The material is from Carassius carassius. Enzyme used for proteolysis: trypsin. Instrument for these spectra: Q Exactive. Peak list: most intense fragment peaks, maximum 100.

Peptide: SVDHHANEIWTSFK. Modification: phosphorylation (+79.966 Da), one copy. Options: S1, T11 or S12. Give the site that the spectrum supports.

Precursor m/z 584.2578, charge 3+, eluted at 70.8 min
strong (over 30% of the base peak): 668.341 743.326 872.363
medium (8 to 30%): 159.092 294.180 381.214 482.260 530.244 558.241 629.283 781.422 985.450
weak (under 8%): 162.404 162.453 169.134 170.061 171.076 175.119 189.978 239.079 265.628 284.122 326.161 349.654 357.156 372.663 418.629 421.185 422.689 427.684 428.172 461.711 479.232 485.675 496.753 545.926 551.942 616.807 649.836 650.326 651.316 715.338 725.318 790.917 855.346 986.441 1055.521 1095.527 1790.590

Judged by y4 at 482.260, y5 at 668.341 and y6 at 781.422, the fit is to S1 and not to T11. Judged by y3 at 381.214, y4 at 482.260 and y5 at 668.341, the fit is to S1 and not to S12. Modification site S1, peptide S[+79.9663]VDHHANEIWTSFK.

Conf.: 0.99
Fragment annotation:
Imm-W: 159.092
a2: 239.079
b3-H3PO4: 284.122
y2: 294.180
y5-NH3^2: 326.161
y3: 381.214
b4-H3PO4: 421.185
y4: 482.260
b8^2: 485.675
b5-H3PO4: 558.241
y10^2: 616.807
b6-H3PO4: 629.283
y5-H2O: 650.326
y5-NH3: 651.316
y5: 668.341
b7-H3PO4: 743.326
y6: 781.422
b8-H3PO4: 872.363
b9-H3PO4: 985.450